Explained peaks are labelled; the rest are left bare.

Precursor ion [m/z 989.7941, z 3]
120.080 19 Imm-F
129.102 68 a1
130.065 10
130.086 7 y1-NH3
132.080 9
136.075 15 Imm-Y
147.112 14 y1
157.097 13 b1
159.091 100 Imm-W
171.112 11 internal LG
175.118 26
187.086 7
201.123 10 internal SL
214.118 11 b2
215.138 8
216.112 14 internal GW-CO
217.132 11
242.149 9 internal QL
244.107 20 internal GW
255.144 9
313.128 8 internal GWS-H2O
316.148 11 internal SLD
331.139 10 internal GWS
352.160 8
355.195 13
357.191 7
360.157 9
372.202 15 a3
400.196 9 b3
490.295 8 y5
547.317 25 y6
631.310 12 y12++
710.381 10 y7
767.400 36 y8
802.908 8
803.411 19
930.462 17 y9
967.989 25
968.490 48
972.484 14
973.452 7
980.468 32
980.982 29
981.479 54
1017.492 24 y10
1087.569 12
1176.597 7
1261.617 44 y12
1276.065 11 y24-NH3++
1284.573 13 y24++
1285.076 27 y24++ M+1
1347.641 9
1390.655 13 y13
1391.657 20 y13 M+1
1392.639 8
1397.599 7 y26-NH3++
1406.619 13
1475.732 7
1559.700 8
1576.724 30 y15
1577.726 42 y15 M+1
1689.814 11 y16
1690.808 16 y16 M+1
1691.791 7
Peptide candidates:
1. [+43.0058]-IGWSLDSC[+57.0215]STQLGEEPFSYGYGGTGKK (99%)
Formula: C130H191N33O45S; Calculated mass: 2966.3393 Da; Bonds covered: 14 of 26; From protein: Heterogeneous nuclear ribonucleoprotein U-like protein 1 (HNRNPUL1, Q9BUJ2); Protein positions: 284-310

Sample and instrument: Taxonomy: Homo sapiens. Experimental condition: clinical group: histologically normal; time: fetal; material: testis; extract: basic reversed-phase peptide fractionation; method: basic reversed-phase fractionation, LTQ Orbitrap Elite; fraction: 28. Digestion of the proteins employed trypsin. Method used for fragmentation: HCD.